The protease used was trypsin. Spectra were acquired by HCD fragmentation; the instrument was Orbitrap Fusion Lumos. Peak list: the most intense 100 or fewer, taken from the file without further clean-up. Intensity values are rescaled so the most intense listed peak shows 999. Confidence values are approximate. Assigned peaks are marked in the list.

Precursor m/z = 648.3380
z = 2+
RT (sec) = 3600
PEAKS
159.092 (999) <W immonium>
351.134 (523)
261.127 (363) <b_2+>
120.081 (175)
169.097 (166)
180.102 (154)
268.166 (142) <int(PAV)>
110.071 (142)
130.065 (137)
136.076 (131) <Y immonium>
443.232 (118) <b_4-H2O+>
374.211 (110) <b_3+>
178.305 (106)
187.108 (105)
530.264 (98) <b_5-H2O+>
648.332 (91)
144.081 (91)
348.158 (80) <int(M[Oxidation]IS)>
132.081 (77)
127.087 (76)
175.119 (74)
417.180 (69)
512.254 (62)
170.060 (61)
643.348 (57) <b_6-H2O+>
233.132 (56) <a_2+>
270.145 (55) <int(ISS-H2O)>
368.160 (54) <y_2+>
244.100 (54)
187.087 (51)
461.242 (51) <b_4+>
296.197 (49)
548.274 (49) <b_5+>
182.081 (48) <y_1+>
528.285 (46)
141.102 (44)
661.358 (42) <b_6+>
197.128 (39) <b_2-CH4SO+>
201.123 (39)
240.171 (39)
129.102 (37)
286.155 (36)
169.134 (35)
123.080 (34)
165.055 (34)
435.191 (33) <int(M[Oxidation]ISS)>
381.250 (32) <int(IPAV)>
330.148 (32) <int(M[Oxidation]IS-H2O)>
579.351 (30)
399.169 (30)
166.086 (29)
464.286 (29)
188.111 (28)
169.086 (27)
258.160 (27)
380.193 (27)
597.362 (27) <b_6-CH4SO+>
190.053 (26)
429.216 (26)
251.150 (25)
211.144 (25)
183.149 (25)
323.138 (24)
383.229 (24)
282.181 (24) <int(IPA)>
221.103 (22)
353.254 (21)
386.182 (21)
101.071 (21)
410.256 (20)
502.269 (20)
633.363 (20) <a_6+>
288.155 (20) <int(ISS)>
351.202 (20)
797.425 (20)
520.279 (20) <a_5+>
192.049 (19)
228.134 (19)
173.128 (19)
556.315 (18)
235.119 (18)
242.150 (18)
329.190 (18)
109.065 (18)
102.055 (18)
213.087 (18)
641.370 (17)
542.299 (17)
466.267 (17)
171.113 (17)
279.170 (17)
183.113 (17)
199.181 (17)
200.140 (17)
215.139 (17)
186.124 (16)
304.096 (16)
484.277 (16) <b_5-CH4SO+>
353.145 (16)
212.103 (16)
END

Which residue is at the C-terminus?
Y (tyrosine).

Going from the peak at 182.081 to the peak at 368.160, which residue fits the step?
The two peaks differ by 186.079; this matches tryptophan (W), residue mass 186.079.

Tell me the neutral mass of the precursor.
1294.661 Da, found by subtracting 1.00728 from the m/z and multiplying the difference by 2.

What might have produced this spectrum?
{"IM[Oxidation]ISSIPAVWY": 0.99}

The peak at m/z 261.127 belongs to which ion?
m/z 261.127: b_2+, the first 2 residues (IM), charge 1+.

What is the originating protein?
Uncharacterized protein (D2DSY8), residues 70 to 80.

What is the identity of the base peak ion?
The annotation at m/z 159.092 is W immonium, which stands for the immonium ion of tryptophan.